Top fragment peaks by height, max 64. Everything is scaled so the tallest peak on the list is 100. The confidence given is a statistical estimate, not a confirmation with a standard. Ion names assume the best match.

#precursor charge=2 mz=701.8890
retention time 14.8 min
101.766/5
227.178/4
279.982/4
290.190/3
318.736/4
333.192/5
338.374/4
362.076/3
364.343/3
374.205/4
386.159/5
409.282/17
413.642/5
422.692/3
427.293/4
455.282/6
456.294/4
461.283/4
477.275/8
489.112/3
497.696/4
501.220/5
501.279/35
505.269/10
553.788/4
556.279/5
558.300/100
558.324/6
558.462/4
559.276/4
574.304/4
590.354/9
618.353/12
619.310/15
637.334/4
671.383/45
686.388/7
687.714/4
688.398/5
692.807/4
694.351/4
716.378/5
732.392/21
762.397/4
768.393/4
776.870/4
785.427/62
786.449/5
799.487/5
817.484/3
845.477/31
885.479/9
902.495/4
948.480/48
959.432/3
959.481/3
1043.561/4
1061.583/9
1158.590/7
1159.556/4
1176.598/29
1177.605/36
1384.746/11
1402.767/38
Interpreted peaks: 333.192 [y3] | 501.279 [y5] | 558.300 [y6] | 671.383 [y7] | 785.427 [y8] | 948.480 [y9] | 1061.583 [y10] | 1176.598 [y11] | 227.178 [b2] | 455.282 [b4] | 618.353 [b5] | 732.392 [b6] | 845.477 [b7] | 902.495 [b8] | 768.393 [y8-NH3] | 1043.561 [y10-H2O] | 1158.590 [y11-H2O] | 1159.556 [y11-NH3] | 885.479 [b8-NH3] | 427.293 [a4] | 590.354 [a5] | 817.484 [a7] | 1402.767 [p] | 505.269 [internal IS[+27.9949]LY] | 1177.605 [y11 isotope]
Call: IIS[+27.9949]LYNIGPAASR (0.90)
Modified residues: formylation on S3; Calculated mass: 1401.7616 Da; Mass error: +1.3 ppm; Explained intensity: 73%; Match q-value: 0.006; Precursor neutral mass: 1401.763 Da; Order not fixed by the main ion series: P9-A10, A11-R13

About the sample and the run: Cleavage enzyme: trypsin. Fragmentation was carried out by CID, with timsTOF Pro as the instrument.